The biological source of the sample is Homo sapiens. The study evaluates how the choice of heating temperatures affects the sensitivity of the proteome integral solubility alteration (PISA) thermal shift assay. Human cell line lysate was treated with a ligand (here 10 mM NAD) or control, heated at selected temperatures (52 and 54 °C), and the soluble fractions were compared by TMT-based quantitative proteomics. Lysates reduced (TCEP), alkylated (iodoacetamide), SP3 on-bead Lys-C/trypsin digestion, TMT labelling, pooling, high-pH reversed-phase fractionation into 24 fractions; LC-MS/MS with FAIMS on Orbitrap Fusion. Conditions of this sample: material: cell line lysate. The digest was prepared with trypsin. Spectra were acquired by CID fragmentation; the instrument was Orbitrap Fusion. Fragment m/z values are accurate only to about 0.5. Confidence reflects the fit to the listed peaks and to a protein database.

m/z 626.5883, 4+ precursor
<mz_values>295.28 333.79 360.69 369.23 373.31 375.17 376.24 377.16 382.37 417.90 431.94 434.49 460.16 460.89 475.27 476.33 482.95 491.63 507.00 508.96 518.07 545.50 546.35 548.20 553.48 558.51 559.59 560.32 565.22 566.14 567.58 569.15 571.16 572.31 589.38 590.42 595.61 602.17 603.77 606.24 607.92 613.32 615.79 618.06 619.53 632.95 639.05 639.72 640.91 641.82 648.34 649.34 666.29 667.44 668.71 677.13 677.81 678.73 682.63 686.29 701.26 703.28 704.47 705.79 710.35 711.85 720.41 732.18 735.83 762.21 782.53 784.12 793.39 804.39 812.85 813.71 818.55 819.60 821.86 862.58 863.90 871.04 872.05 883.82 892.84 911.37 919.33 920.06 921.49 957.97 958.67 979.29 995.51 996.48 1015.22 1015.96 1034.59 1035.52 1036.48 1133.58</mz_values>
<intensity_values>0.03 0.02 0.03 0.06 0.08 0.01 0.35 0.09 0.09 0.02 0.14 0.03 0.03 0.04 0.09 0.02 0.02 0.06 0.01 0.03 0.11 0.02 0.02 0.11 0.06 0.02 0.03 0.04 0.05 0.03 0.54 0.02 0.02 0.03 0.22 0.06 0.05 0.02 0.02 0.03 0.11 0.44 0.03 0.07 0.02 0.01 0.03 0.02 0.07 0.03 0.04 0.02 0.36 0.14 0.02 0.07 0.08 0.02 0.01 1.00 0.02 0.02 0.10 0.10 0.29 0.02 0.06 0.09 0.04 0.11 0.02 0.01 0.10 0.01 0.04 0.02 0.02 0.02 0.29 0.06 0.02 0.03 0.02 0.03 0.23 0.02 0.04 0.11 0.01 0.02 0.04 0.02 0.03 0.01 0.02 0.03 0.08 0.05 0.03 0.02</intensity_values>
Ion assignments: 376.24 = y(1) +K(tmt), 475.27 = y(2) +V, 589.38 = y(3) +N, 720.41 = y(4) +M, 686.29 = y(9)++, 793.39 = y(11)++ +DV, 821.86 = y(12)++ +G, 871.04 = y(13)++ +V, 565.22 = b(3) +(tmt)-TSF, 666.29 = b(4) +T, 382.37 = b(5)++ +P, 431.94 = b(6)++ +V, 1034.59 = b(8) +GD, 1133.58 = b(9) +V, 567.58 = b(9)++, 705.79 = b(11)++ +FE, 762.21 = b(12)++ +L, 892.84 = b(14)++ +NF, 648.34 = b(4)-H2O, 377.16 = y(1) 13C, 476.33 = y(2) 13C, 590.42 = y(3) 13C, 649.34 = b(4)-H2O 13C, 667.44 = b(4) 13C, 1035.52 = b(8) 13C
Putative IDs: {"(tmt)-TSFTPVGDVFELNFMNVK(tmt)": "very high"}
Elemental formula: C110[13C]8H181N23[15N]2O32S; Precursor mass error: +0.3 ppm; Explained intensity: 56%; Bonds covered: 13 of 17; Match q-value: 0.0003; Protein: Dolichyl-diphosphooligosaccharide--protein glycosyltransferase subunit 2 (RPN2, P04844); Protein positions: 323-340; Order not fixed by the main ion series: T1-F3, F10-E11, N13-F14